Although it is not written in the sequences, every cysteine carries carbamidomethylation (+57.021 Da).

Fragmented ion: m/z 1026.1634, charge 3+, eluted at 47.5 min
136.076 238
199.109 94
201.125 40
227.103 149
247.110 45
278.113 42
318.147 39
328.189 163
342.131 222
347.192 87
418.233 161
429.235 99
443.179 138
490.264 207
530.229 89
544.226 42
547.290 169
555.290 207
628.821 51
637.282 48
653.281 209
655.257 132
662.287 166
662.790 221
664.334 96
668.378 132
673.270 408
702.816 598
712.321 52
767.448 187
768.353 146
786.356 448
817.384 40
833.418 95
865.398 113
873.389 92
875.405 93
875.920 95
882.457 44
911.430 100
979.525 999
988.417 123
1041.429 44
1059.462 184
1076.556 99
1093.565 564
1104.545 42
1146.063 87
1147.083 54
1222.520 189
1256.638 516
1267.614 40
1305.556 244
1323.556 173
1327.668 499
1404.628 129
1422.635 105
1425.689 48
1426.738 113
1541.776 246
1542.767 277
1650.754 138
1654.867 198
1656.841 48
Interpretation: PEDTTEISDAYTVIDVAYNPDVLHAAEK, confident, 99%
Formula: C135H206N32O50
Calculated mass: 3075.4561 Da
Mass error: +4.0 ppm
Bonds covered: 24 of 27
Protein match: PIH1 domain-containing protein 2 (PIH1D2, Q8WWB5)
Location: 93-120
Protein's organism: Homo sapiens
Precursor neutral mass: 3075.468 Da
Marked peaks:
ion	m/z
immonium Y	136.076
a2+	199.109
internal IS	201.125
b2+	227.103
internal YN	278.113
internal VID	328.189
b3+	342.131
y3+	347.192
y4+	418.233
internal TVID	429.235
b4+	443.179
y9++	490.264
b5+	544.226
y10++	547.290
y5+	555.290
y11++	628.821
b6-H2O+	655.257
y12++	664.334
y6+	668.378
b6+	673.270
y7+	767.448
b7-H2O+	768.353
b7+	786.356
b8+	873.389
y8+	882.457
y9+	979.525
b9+	988.417
b10-H2O+	1041.429
b10+	1059.462
y10-NH3+	1076.556
y10+	1093.565
y21++	1146.063
b11+	1222.520
y11+	1256.638
b12-H2O+	1305.556
b12+	1323.556
y12+	1327.668
b13-H2O+	1404.628
b13+	1422.635
y26++	1425.689
y13+	1426.738
y14+	1541.776
y14+ M+1	1542.767
b15+	1650.754
y15+	1654.867

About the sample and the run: Source species: Homo sapiens. Enzymatic digestion was performed using trypsin. MS/MS fragmentation: HCD.